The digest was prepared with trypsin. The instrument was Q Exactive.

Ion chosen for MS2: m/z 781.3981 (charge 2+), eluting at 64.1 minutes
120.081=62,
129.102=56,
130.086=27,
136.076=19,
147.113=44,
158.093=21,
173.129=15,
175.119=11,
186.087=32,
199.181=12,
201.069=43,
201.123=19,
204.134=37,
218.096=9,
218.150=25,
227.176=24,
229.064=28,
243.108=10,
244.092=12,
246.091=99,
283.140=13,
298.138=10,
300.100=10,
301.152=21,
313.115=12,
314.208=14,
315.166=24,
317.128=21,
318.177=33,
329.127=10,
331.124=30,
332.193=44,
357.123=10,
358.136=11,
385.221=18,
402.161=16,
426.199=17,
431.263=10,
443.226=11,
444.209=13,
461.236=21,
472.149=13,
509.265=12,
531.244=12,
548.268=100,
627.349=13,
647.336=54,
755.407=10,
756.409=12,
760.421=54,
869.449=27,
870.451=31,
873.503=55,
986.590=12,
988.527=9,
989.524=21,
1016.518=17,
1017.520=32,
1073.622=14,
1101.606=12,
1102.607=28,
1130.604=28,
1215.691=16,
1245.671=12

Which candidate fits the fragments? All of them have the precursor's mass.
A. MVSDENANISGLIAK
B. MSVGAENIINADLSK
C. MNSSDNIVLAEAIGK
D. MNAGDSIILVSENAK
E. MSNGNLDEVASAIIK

Candidate D, MNAGDSIILVSENAK. Series b and y, matched ions: 2 for A, 4 for B, 3 for C, 13 for D and 1 for E.

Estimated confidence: 99%
Assigned peaks: y5 (548.27) | b2 (246.09) | y1-H2O (129.10) | y8 (873.50) | y6 (647.34) | y7 (760.42) | y1 (147.11) | y3 (332.19) | internal NA (186.09) | internal SEN (331.12) | b2-NH3 (229.06) | y1-NH3 (130.09) | y2 (218.15) | internal II (227.18) | y3-NH3 (315.17) | b3 (317.13) | internal NA-CO (158.09) | y4 (461.24) | y2-NH3 (201.12) | internal SENA (402.16) | internal SII (314.21) | y10 (1073.62) | y4-NH3 (444.21) | b5-NH3 (472.15) | y9 (986.59) | internal II-CO (199.18) | y5-NH3 (531.24) | internal SEN-H2O (313.12) | internal EN (244.09) | y12 (1245.67) | internal NAGD (358.14) | y4-H2O (443.23) | b4-NH3 (357.12) | b3-NH3 (300.10) | internal NAG (243.11) | a2 (218.10)